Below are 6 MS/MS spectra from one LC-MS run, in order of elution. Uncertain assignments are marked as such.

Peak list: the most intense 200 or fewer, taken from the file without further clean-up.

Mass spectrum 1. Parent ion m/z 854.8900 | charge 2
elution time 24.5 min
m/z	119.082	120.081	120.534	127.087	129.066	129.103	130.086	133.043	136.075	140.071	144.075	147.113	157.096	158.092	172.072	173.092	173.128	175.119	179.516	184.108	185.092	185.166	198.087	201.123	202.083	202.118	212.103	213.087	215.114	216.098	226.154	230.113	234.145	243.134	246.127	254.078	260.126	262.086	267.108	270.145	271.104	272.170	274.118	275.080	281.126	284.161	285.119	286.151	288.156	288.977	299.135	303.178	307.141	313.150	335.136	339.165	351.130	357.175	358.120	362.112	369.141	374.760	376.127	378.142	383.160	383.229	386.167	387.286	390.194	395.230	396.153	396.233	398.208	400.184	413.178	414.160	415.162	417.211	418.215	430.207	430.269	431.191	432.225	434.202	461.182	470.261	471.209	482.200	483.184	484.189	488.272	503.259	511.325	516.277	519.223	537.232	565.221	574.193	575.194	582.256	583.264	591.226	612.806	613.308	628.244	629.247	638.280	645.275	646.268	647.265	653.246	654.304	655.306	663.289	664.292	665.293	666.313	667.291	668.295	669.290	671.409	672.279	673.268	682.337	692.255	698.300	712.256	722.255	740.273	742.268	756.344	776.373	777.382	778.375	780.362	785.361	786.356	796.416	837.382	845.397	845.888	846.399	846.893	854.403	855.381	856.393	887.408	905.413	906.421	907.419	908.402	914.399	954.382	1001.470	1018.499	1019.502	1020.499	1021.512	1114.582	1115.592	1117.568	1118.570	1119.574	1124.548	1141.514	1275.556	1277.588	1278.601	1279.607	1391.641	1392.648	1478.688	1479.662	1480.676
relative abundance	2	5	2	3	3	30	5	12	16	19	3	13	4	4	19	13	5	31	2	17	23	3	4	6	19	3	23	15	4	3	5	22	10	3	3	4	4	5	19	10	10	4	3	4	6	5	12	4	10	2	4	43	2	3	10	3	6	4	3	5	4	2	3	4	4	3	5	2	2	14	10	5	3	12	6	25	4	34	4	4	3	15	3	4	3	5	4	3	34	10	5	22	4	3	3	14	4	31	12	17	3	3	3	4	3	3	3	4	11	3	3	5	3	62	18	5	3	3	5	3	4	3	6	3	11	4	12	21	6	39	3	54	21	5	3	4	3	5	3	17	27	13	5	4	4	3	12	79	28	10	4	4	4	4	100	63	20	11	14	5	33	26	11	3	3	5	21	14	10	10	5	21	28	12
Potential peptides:
  QTSNC[+57.0215]VLEIC[+57.0215]AEQR selected as M+1 | good, 90%
PTMs: carbamidomethylation on C5 and carbamidomethylation on C10
Molecular formula: C67H114N22O26S2
Share of listed intensity explained: 53%
Protein match: Nck-associated protein 1-like (NCKAP1L, P55160)
Protein's organism: Homo sapiens
Labelled peaks:
133.043 immonium C(cam)
158.092 y1-NH3
175.119 y1
202.083 int SN
202.118 a2
212.103 b2-H2O
213.087 b2-NH3
230.113 b2
243.134 int LE
275.080 int NC[+57.0215]
286.151 y2-NH3
299.135 b3-H2O
303.178 y2
362.112 int SNC[+57.0215]
413.178 b4-H2O
414.160 b4-NH3
415.162 b4-NH3 iso1
431.191 b4
432.225 y3
461.182 int SNC[+57.0215]V
503.259 y4
574.193 b5-NH3
575.194 b5-NH3 iso1
591.226 b5
645.275 y5-H2O
646.268 y5-NH3
663.289 y5
664.292 y5 iso1
665.293 y5 iso2
672.279 b6-H2O
673.268 b6-NH3
776.373 y6
777.382 y6 iso1
785.361 b7-H2O
845.397 precursor-H2O^2
845.888 precursor-NH3^2
887.408 y7-H2O
905.413 y7
906.421 y7 iso1
907.419 y7 iso2
914.399 b8-H2O
1001.470 y8-NH3
1018.499 y8
1019.502 y8 iso1
1020.499 y8 iso2
1117.568 y9
1118.570 y9 iso1
1119.574 y9 iso2
1277.588 y10
1278.601 y10 iso1
1279.607 y10 iso2
1391.641 y11
1392.648 y11 iso1

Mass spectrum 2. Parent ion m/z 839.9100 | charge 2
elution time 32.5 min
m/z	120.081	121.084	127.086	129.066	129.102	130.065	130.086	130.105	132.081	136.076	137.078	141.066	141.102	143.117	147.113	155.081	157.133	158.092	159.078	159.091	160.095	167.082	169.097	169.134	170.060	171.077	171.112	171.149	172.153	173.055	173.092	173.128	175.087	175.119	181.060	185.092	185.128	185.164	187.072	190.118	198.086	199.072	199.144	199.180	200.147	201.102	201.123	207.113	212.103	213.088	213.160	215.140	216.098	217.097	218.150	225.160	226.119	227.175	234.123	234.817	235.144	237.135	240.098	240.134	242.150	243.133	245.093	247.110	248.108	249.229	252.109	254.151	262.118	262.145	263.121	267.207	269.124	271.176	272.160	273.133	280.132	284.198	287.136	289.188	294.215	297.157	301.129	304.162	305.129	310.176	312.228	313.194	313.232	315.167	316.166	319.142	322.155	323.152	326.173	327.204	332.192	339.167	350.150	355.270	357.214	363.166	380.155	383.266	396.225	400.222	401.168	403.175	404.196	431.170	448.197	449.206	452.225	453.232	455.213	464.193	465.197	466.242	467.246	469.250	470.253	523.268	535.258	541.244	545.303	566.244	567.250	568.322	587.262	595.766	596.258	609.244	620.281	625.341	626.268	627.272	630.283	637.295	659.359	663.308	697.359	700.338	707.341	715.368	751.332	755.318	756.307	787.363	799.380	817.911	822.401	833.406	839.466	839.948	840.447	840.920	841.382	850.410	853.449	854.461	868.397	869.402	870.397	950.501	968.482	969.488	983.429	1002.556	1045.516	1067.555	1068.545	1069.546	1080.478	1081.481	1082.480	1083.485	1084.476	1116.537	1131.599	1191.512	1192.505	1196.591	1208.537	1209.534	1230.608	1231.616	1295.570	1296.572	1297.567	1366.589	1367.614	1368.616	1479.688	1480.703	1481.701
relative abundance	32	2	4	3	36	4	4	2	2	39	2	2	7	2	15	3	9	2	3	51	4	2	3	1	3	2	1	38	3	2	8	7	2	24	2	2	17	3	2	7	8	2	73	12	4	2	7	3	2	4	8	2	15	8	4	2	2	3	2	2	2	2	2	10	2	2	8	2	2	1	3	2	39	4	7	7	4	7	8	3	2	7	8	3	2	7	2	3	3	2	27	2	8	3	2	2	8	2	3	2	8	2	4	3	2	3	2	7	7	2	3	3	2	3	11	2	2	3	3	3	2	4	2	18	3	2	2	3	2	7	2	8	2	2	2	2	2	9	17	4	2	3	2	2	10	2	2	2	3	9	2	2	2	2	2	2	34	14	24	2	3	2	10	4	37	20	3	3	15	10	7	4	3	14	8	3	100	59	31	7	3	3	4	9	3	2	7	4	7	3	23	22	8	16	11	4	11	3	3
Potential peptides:
  VVLASQPDLEC[+57.0215]GFSR selected as M+1 | good, 90%
PTMs: carbamidomethylation on C11
Molecular formula: C72H116N20O24S
Share of listed intensity explained: 48%
Protein match: Cleavage and polyadenylation specificity factor subunit 2 (CPSF2, Q9P2I0)
Protein's organism: Homo sapiens
Labelled peaks:
120.081 immonium F
121.084 immonium F iso1
141.066 int AS-H2O
157.133 int LA-CO
158.092 y1-NH3
159.078 int AS
171.149 a2
172.153 a2 iso1
175.119 y1
185.092 int PD-CO
185.128 int LA
185.164 int VL-CO
198.086 int SQ-H2O
199.144 b2
200.147 b2 iso1
213.088 int PD
213.160 int VL
215.140 int LE-CO
216.098 int SQ
226.119 int QP
243.133 int LE
254.151 int LAS-H2O
269.124 int ASQ-H2O
272.160 int LAS
284.198 int VLA
287.136 int ASQ
294.215 b3-H2O
312.228 b3
313.232 b3 iso1
326.173 int PDL
355.270 a4
383.266 b4
400.222 int LASQ
455.213 int PDLE
466.242 y4
467.246 y4 iso1
595.766 y10-H2O^2
596.258 y10-NH3^2
609.244 y5-NH3
626.268 y5
627.272 y5 iso1
755.318 y6
868.397 y7
869.402 y7 iso1
983.429 y8
1080.478 y9
1081.481 y9 iso1
1082.480 y9 iso2
1083.485 y9 iso3
1191.512 y10-NH3
1192.505 y10-NH3 iso1
1208.537 y10
1209.534 y10 iso1
1295.570 y11
1296.572 y11 iso1
1297.567 y11 iso2
1479.688 y13
1480.703 y13 iso1
1481.701 y13 iso2

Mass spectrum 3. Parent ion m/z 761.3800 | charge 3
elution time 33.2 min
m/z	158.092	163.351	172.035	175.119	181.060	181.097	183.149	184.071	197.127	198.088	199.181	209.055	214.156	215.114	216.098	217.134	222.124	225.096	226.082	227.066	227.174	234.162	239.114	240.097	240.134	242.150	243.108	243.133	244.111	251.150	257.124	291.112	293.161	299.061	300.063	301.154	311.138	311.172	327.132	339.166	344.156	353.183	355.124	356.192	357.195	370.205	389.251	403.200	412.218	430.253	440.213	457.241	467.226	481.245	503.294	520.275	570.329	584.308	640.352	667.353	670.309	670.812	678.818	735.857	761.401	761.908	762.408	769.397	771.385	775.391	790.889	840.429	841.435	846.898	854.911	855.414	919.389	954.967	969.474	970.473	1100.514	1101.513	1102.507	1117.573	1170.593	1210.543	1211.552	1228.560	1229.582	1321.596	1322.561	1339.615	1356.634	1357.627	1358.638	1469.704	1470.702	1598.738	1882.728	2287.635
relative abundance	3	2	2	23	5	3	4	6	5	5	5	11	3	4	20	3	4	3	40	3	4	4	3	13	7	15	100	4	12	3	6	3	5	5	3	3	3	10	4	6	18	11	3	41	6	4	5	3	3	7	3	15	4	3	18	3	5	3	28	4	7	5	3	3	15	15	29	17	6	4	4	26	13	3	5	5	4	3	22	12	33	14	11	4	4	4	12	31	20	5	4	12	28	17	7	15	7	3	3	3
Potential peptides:
  NQILSQQ[+0.9840]LQQMEAEHNTLR | tentative, 50%
  NQILSQ[+0.9840]QLQQMEAEHNTLR | speculative, 35%
  NQILSQQLQQMEAEHNTLR selected as M+1 | speculative, 15%
Protein match: Golgin subfamily B member 1 (GOLGB1, Q14789)
Protein's organism: Homo sapiens
Labelled peaks (top candidate):
158.092 y1-NH3
175.119 y1
198.088 int SQ-H2O
199.181 int IL-CO
214.156 int QI-CO
215.114 a2
216.098 int SQ
225.096 b2-H2O
226.082 b2-NH3
227.174 int IL
242.150 int QI
243.108 b2
243.133 int Q[+0.9840]L
244.111 b2 iso1
257.124 int QQ
339.166 b3-NH3
356.192 b3
357.195 b3 iso1
389.251 y3
503.294 y4
640.352 y5
670.309 y11-NH3^2
670.812 y11-NH3^2 iso1
678.818 y11^2
769.397 y6
840.429 y7
841.435 y7 iso1
854.911 y14-H2O^2
855.414 y14-H2O^2 iso1
954.967 y16-H2O^2
969.474 y8
970.473 y8 iso1
1100.514 y9
1101.513 y9 iso1
1102.507 y9 iso2
1211.552 y10-NH3
1228.560 y10
1339.615 y11-NH3
1356.634 y11
1357.627 y11 iso1
1358.638 y11 iso2
1469.704 y12
1470.702 y12 iso1
1598.738 y13

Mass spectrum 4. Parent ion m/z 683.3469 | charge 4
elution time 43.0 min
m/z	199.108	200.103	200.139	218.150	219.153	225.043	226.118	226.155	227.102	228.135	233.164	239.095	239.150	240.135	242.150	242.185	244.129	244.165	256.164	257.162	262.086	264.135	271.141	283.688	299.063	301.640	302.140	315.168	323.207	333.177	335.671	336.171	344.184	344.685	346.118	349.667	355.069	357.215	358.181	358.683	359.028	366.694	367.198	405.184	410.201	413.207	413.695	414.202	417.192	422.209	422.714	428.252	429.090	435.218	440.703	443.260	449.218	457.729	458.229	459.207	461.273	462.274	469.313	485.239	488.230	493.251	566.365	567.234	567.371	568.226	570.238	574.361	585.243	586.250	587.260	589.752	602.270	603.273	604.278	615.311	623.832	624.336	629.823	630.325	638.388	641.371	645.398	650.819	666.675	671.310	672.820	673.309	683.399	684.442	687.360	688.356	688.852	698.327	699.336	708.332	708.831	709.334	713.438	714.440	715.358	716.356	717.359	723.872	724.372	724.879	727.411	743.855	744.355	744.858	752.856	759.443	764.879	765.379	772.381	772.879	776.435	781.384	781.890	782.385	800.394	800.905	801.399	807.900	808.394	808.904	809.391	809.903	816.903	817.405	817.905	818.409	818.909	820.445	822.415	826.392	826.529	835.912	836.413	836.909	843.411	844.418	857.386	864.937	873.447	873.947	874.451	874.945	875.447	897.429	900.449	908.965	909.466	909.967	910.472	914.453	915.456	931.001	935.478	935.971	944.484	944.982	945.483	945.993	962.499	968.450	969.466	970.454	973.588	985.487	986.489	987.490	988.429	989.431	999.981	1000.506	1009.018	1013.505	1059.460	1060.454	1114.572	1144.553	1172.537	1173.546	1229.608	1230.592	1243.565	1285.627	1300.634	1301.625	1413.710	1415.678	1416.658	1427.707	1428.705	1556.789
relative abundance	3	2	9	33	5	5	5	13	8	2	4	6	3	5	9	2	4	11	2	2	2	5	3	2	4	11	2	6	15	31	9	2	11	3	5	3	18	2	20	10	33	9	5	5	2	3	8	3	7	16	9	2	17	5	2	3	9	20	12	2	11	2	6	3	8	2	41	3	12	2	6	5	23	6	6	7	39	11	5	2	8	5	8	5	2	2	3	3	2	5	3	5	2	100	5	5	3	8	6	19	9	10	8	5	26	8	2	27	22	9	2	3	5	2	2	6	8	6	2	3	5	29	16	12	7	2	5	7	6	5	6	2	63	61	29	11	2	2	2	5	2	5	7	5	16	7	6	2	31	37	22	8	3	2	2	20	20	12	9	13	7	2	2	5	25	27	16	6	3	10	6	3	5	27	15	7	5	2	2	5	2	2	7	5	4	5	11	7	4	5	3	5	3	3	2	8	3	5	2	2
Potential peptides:
  KQC[+57.0215]ANLQAAIADAEQRGEMALKDAK | firm, 99%
PTMs: carbamidomethylation on C3
Molecular formula: C112H192N36O39S2
Share of listed intensity explained: 61%
Labelled peaks:
200.103 int QA
200.139 y2-H2O
218.150 y2
219.153 y2 iso1
228.135 int NL
239.150 b2-H2O
240.135 b2-NH3
242.150 int LQ
242.185 int LK
244.129 int KD
256.164 int AAI
257.162 b2
271.141 int QAA
301.640 b5^2
302.140 b5^2 iso1
315.168 y3-H2O
333.177 y3
346.118 int C[+57.0215]AN
349.667 b6-NH3^2
357.215 int LKD
358.181 b6^2
358.683 b6^2 iso1
413.207 b7-H2O^2
413.695 b7-NH3^2
417.192 b3
422.209 b7^2
422.714 b7^2 iso1
428.252 int ALKD
443.260 y4-H2O
449.218 b8-NH3^2
457.729 b8^2
458.229 b8^2 iso1
461.273 y4
462.274 y4 iso1
488.230 b4
493.251 b9^2
574.361 y5
585.243 b5-NH3
586.250 b5-NH3 iso1
602.270 b5
603.273 b5 iso1
604.278 b5 iso2
623.832 y11^2
624.336 y11^2 iso1
645.398 y6
687.360 a6
688.356 y12^2
688.852 y12^2 iso1
698.327 b6-NH3
699.336 b6-NH3 iso1
715.358 b6
716.356 b6 iso1
717.359 b6 iso2
723.872 y13^2
724.372 y13^2 iso1
724.879 y13^2 iso2
772.381 y14-H2O^2
772.879 y14-NH3^2
776.435 y7
781.384 y14^2
781.890 y14^2 iso1
782.385 y14^2 iso2
807.900 y15-H2O^2
808.394 y15-H2O^2 iso1
816.903 y15^2
817.405 y15^2 iso1
817.905 y15^2 iso2
818.409 y15^2 iso3
826.392 b7-NH3
843.411 b7
844.418 b7 iso1
864.937 y16-NH3^2
873.447 y16^2
873.947 y16^2 iso1
874.451 y16^2 iso2
897.429 b8-NH3
900.449 y17-NH3^2
908.965 y17^2
909.466 y17^2 iso1
909.967 y17^2 iso2
910.472 y17^2 iso3
914.453 b8
915.456 b8 iso1
935.478 y18-H2O^2
935.971 y18-NH3^2
944.484 y18^2
944.982 y18^2 iso1
945.483 y18^2 iso2
945.993 y18^2 iso3
962.499 y9
969.466 b18-NH3^2
985.487 b9
986.489 b9 iso1
987.490 b9 iso2

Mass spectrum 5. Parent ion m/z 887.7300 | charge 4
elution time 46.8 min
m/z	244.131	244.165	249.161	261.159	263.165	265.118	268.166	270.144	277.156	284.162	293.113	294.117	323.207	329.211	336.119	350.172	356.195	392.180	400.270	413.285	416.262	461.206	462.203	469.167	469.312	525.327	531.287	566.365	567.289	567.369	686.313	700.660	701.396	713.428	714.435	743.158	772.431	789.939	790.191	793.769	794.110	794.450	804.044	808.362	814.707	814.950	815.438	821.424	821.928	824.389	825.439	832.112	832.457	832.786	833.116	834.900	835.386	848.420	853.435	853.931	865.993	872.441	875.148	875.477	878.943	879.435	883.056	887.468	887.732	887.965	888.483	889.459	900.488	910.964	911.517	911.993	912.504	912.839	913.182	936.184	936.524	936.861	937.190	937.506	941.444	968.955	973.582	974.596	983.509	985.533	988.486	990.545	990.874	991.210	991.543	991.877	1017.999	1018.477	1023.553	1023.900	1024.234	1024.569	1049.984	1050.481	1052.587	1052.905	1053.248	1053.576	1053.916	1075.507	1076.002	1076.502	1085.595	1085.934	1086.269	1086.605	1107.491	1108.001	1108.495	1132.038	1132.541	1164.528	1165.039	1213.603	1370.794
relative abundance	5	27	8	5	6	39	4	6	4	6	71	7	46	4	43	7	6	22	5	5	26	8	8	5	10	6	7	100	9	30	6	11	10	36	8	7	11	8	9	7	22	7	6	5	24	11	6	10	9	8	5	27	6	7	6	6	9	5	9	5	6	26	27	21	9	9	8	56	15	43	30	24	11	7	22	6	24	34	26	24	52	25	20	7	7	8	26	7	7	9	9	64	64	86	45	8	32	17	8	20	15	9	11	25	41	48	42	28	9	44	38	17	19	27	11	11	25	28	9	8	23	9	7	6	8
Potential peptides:
  YEVSVYALKDTLTSRPAQGVVTTLENVSPPRR selected as M+1 | good, 90%
PTMs: none
Molecular formula: C156H256N44O50
Share of listed intensity explained: 37%
Protein match: Fibronectin (FN1, P02751)
Protein's organism: Homo sapiens
Labelled peaks:
263.165 y4^2
265.118 a2
284.162 int VSP
293.113 b2
294.117 b2 iso1
350.172 int SVY
392.180 b3
461.206 b4-H2O
525.327 y4
793.769 b22^3
794.110 b22^3 iso1
794.450 b22^3 iso2
832.112 y23^3
887.468 precursor^4
912.504 y25^3
912.839 y25^3 iso1
936.184 y26^3
936.524 y26^3 iso1
936.861 y26^3 iso2
937.190 y26^3 iso3
990.545 y27^3
990.874 y27^3 iso1
991.210 y27^3 iso2
991.543 y27^3 iso3
1023.553 y28^3
1052.587 y29^3
1085.595 y30^3
1085.934 y30^3 iso1
1086.269 y30^3 iso2
1086.605 y30^3 iso3

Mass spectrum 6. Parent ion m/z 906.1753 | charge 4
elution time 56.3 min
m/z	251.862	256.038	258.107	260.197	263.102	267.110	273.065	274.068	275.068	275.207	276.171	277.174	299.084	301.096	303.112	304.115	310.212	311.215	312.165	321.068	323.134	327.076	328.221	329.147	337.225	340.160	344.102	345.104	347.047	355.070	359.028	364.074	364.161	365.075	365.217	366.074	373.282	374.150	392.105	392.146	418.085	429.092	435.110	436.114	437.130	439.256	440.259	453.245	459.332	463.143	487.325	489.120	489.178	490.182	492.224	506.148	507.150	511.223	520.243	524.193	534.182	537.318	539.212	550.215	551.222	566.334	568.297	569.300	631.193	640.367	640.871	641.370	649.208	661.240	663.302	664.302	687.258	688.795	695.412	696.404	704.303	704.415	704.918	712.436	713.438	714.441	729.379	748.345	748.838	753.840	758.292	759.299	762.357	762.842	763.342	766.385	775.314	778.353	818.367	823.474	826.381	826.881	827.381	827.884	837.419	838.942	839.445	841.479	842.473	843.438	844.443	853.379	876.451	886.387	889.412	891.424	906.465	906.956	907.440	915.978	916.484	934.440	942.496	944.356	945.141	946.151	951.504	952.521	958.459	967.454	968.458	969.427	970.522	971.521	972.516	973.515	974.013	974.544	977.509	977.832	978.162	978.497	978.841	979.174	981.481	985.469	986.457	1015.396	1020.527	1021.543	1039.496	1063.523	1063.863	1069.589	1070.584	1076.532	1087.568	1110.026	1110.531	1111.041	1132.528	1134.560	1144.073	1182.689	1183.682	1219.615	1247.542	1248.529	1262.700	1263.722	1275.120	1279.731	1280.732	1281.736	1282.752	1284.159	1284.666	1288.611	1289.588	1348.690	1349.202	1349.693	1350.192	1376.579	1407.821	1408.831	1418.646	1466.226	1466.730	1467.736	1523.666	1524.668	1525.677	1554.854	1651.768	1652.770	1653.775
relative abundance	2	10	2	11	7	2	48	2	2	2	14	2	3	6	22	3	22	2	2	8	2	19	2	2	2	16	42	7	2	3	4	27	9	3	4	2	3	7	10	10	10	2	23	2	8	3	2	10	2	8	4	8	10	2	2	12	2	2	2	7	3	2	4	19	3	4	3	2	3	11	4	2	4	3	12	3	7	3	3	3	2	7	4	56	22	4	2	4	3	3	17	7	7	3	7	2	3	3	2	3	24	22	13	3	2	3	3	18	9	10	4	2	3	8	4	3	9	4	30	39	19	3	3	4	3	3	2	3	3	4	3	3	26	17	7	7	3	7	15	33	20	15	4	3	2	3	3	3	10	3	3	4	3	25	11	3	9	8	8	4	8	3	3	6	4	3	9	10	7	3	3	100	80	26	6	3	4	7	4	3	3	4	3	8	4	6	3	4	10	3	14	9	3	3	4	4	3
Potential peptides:
  [+43.0058]-C[+57.0215]C[+57.0215]AAADPHEC[+57.0215]YAKVFDEFKPLVEEPQNLIK | firm, 99%
PTMs: carbamylation on the N-terminus, carbamidomethylation on C1, carbamidomethylation on C2 and carbamidomethylation on C10
Molecular formula: C159H241N41O50S3
Share of listed intensity explained: 45%
Protein match: Albumin (ALB, P02768)
Protein's organism: Homo sapiens
Labelled peaks:
258.107 int AAD
260.197 y2
303.112 int C[+57.0215]AA
304.115 int C[+57.0215]AA iso1
310.212 int PLV
311.215 int PLV iso1
329.147 int AAAD
340.160 int PQN
364.074 b2
364.161 int PHE
365.075 b2 iso1
373.282 y3
374.150 int C[+57.0215]AAA
392.146 int FDE
435.110 b3
436.114 b3 iso1
439.256 int PLVE
453.245 int PQNL
487.325 y4
506.148 b4
507.150 b4 iso1
520.243 int DEFK
524.193 int PHEC[+57.0215]
539.212 int FDEF
566.334 int PQNLI
568.297 int PLVEE
569.300 int PLVEE iso1
640.367 y11^2
640.871 y11^2 iso1
641.370 y11^2 iso2
687.258 int PHEC[+57.0215]Y
695.412 y6-NH3
704.415 y12^2
704.918 y12^2 iso1
712.436 y6
713.438 y6 iso1
714.441 y6 iso2
758.292 int PHEC[+57.0215]YA
759.299 int PHEC[+57.0215]YA iso1
823.474 y7-H2O
841.479 y7
945.141 y23^3
952.521 y8-H2O
970.522 y8
971.521 y8 iso1
972.516 y8 iso2
973.515 y8 iso3
977.509 y24^3
1069.589 y9
1070.584 y9 iso1
1262.700 y11-NH3
1279.731 y11
1280.732 y11 iso1
1281.736 y11 iso2
1284.159 y21^2
1284.666 y21^2 iso1
1348.690 y22^2
1349.202 y22^2 iso1
1349.693 y22^2 iso2
1350.192 y22^2 iso3
1407.821 y12

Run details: The sample material stems from Homo sapiens. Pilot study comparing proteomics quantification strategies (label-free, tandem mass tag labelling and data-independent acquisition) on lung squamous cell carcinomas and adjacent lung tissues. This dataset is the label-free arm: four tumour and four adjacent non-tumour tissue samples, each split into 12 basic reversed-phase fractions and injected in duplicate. Recorded for this sample: material: lung tissue; clinical group: lung squamous cell carcinoma tumor; method: label-free LC-MS/MS, Q Exactive, basic reversed-phase fractionation; fraction: bRPLC fraction 06. Digestion was done with trypsin. Fragmented using HCD.